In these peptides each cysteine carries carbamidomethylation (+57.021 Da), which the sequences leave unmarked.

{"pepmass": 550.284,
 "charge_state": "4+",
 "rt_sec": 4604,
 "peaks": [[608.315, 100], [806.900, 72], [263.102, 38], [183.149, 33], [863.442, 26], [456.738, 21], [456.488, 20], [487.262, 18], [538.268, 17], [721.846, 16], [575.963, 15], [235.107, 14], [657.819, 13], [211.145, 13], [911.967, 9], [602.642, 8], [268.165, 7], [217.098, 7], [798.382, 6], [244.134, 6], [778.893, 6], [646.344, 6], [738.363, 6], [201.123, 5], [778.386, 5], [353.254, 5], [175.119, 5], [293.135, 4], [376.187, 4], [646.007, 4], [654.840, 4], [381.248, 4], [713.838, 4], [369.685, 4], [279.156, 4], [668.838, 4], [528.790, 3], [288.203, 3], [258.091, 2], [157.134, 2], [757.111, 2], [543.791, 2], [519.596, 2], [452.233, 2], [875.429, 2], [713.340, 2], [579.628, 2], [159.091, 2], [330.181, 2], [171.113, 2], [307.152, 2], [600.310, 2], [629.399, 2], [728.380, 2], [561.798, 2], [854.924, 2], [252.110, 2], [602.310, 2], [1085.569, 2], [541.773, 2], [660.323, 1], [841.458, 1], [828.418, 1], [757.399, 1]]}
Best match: FDIPLGLQGTRFDNHPSQR - 99%
Mods: none; Monoisotopic mass: 2197.1028 Da; Matched intensity: 84%; Bond coverage: 10 of 18; Observed mass: 2197.107 Da
Labelled peaks: y1 (175.119), y4 (487.262), y4^2+ (244.134), y6 (738.363), y6^2+ (369.685), y11^2+ (657.819), y12^2+ (721.846), y13^2+ (778.386), y14^2+ (806.900), y14^3+ (538.268), y15^2+ (863.442), y15^3+ (575.963), y16^2+ (911.967), y16^3+ (608.315), y16^4+ (456.488), y17^3+ (646.007), b2 (263.102), b3 (376.187), y12-17^2+ (713.340), y14-17^2+ (798.382), y15-17^2+ (854.924), b14-18^2+ (778.893), a2 (235.107), int LG (171.113), int IP-28 (183.149), int IP (211.145), int NH (252.110), int PLG (268.165), int IPLG (381.248), y16^4+ M+1 (456.738), y17^3+ M+1 (646.344)

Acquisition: In terms of species, the sample is from Homo sapiens. Experimental condition: strain: U2OS; treatment: hydroxyurea; time: 24 h; extract: His10-SUMO-2 conjugate purification (denaturing). Enzymatic digestion was performed using trypsin. The method of fragmentation was HCD.